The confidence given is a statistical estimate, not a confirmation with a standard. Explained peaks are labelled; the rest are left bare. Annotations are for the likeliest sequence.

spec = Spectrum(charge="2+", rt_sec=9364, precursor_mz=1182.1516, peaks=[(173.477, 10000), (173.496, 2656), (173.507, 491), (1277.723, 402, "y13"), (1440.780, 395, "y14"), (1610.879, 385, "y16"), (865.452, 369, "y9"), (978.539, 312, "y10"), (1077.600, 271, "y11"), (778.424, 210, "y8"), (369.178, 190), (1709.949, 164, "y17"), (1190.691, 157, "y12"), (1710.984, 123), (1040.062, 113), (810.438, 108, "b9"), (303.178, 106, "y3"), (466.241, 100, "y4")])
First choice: TALPAAEVGLYSLVLSGALAYAGR [0.99]
Modified residues: none
Chemical formula: C108H175N27O32
Calculated mass: 2362.2896 Da
Precursor mass error: -0.4 ppm
Share of listed intensity explained: 18%
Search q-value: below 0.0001
Observed mass: 2362.289 Da

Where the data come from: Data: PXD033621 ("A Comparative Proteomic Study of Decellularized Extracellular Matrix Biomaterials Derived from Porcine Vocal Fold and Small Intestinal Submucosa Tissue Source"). Species: Sus scrofa. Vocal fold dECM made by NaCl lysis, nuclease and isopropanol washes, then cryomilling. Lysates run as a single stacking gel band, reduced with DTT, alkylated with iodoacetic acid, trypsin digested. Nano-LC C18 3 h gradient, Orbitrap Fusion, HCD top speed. Recorded for this sample: material: vocal fold; treatment: native (not decellularized). Digestion enzyme: trypsin. Data acquired on Orbitrap Fusion.